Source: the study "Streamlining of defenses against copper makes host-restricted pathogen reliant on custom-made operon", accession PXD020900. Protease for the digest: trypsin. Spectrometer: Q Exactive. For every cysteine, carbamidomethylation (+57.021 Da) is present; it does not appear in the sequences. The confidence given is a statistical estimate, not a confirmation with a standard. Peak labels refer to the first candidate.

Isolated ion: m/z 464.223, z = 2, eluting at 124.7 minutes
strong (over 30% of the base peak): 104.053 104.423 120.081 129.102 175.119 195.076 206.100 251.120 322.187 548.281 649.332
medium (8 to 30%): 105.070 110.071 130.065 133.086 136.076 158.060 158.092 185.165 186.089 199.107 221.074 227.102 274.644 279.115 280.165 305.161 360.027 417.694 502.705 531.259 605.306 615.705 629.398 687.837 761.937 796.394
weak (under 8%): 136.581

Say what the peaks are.
| m/z | ion |
|---|---|
| 175.119 | y1 |
| 322.187 | y2 |
| 548.281 | y4 |
| 274.644 | y4²⁺ |
| 649.332 | y5 |
| 796.394 | y6 |
| 279.115 | b2 |
| 158.092 | y1-NH3 |
| 305.161 | y2-NH3 |
| 531.259 | y4-NH3 |
| 251.120 | a2 |
| 199.107 | internal TP |
| 227.102 | internal PE |
| 104.053 | imm(M) |
| 120.081 | imm(F) |

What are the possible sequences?
MFTPEFR (confident)

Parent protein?
ATP-dependent Clp protease ATP-binding subunit ClpA (clpA, A0ABR4RFD2), residues 650 to 656.